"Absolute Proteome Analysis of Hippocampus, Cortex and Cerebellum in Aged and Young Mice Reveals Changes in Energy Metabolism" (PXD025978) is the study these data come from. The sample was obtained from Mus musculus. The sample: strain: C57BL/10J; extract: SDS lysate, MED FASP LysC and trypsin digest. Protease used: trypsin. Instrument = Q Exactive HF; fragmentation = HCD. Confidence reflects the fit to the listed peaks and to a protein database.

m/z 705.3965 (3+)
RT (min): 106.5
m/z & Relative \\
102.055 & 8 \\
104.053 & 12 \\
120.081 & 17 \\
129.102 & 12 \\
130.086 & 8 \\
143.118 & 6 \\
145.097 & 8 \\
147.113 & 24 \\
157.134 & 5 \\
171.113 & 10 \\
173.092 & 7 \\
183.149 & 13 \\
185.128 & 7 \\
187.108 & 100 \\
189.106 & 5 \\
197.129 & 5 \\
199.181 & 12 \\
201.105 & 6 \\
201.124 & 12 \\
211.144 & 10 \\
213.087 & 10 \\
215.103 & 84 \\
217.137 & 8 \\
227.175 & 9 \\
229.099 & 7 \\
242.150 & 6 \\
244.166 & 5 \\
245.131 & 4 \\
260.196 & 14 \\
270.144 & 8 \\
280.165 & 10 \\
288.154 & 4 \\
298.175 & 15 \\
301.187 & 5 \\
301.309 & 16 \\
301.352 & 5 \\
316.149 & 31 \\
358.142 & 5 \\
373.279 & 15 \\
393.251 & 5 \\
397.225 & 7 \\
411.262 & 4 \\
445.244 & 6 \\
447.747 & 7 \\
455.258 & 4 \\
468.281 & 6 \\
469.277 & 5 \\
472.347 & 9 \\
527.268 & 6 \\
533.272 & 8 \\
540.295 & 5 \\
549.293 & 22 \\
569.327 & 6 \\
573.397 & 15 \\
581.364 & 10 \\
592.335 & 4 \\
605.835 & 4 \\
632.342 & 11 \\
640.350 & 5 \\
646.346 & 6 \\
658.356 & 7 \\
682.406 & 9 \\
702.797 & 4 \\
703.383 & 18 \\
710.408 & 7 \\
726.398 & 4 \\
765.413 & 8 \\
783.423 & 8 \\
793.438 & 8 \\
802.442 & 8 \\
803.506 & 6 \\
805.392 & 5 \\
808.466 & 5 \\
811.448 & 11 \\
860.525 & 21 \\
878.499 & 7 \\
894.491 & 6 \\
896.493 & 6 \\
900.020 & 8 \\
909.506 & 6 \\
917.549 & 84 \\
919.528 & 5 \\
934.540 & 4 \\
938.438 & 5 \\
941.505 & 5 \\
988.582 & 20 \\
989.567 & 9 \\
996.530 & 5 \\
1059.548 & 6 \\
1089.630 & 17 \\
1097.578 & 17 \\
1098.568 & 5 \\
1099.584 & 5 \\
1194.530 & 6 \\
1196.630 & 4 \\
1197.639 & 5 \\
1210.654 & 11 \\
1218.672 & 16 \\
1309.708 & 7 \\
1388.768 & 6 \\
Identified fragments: y(1) +K 147.113, y(2) +I 260.196, y(3) +L 373.279, y(4) +V 472.347, y(5) +T 573.397, y(7) +VM 803.506, y(8) +G 860.525, y(9) +G 917.549, y(10) +A 988.582, y(11) +T 1089.630, y(12) +E 1218.672, y(14) +GI 1388.768, y(18)(2+) 900.020, b(2) +DV 215.103, b(3) +T 316.149, b(7) 726.398, b(8) +G 783.423, b(9) +I 896.493, b(12) +ETA 1197.639, y(1)-H2O 129.102, y(1)-NH3 130.086, y(7)-H2O(2+) 393.251, b(8)-H2O 765.413, b(9)-H2O 878.499, a(2) 187.108, a(3) 288.154, int(LG-CO) 143.118, int(TA-CO) 145.097, int(LG) 171.113, int(TA) 173.092, int(PL-CO) 183.149, int(LI-CO) 199.181, int(VT) 201.124, int(PL) 211.144, int(LI) 227.175, int(VTP-H2O) 280.165, int(VTP) 298.175, int(VTPL) 411.262, int(MTVL) 445.244, int(PLSLG) 468.281, int(PLSLGI) 581.364, Imm-E 102.055, Imm-M 104.053
Likeliest peptide: DVTPLSLGIETAGGVMTVLIK
How sure: secure
PTMs: none
Chemical formula: C94H164N22O30S
Monoisotopic mass: 2113.1704 Da
Share of listed intensity explained: 63%
Source protein: Heat shock cognate 71 kDa protein (Hspa8, P63017)
Protein positions: 395-415
Protein's organism: Mus musculus
Neutral mass: 2113.168 Da
Specificity: one end was not made by the enzyme